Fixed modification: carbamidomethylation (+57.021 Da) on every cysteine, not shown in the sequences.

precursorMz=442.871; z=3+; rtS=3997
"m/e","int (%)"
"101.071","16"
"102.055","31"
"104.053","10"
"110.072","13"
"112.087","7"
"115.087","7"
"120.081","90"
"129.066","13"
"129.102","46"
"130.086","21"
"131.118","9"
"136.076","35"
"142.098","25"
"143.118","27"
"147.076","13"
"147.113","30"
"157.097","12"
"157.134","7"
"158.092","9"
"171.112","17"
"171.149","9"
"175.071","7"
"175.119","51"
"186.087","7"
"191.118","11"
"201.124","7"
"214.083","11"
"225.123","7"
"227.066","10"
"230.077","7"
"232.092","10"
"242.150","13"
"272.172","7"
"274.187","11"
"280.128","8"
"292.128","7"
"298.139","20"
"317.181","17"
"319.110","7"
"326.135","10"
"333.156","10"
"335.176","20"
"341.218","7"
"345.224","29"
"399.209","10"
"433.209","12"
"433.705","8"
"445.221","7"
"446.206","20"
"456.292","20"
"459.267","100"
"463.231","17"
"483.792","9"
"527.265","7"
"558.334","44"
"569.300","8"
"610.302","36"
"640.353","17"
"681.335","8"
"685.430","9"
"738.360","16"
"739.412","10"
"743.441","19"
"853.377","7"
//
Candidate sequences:
* SSGIEN(+0.98)GAFQGMK: 99%
Formula: C55H87N15O21S
Intensity explained: 38%
From protein: Decorin (DCN, P07585)
Organism: Homo sapiens
Precursor neutral mass: 1325.591 Da
Fragment matches: 101.071 immonium Q, 102.055 immonium E, 104.053 immonium M, 120.081 immonium F, 129.102 y1-H2O, 130.086 y1-NH3, 147.076 a2, 147.113 y1, 175.071 b2, 214.083 b3-H2O, 232.092 b3, 333.156 FQG internal, 335.176 y3, 445.221 y4-H2O, 446.206 y4-NH3, 463.231 y4, 610.302 y5, 681.335 y6, 738.360 y7, 853.377 y8

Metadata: Organism of origin: Homo sapiens. Sample conditions: material: saphenous vein tissue; clinical group: normal saphenous vein; extract: 4 M guanidine hydrochloride extract. Digestion enzyme: trypsin. The fragments were produced by HCD.